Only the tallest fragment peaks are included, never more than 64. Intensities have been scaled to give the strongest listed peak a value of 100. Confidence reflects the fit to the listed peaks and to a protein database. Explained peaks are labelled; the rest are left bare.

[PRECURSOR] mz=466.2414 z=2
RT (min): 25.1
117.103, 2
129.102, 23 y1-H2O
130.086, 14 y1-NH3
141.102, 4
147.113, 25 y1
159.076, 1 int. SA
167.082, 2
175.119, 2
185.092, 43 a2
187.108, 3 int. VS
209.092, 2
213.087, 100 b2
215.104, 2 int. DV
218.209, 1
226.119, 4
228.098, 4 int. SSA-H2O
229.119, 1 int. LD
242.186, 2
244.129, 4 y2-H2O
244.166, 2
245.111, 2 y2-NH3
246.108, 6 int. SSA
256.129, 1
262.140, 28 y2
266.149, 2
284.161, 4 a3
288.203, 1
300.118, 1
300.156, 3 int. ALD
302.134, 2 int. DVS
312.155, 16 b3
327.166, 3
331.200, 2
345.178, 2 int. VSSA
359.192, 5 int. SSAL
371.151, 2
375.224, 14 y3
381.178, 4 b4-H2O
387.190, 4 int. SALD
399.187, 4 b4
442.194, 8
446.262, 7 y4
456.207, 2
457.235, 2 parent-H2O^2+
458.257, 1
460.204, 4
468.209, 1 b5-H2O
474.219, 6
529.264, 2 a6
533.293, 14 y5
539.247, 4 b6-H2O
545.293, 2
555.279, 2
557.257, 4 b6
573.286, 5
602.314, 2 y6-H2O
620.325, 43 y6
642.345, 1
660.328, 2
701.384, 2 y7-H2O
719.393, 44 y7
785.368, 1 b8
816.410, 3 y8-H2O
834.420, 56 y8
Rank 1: PDVSSALDK, probability 99%
Modifications: none
Monoisotopic mass: 930.4658 Da
Precursor mass error: +2.6 ppm
Matched intensity: 88%
Backbone bonds with an ion: 8 of 8
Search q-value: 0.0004
Protein: Apolipoprotein C-I (APOC1, P02654)
Location: 28-36

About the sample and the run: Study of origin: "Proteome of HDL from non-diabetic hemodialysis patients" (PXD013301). Organism: Homo sapiens. enzyme=trypsin. Recorded on Q Exactive.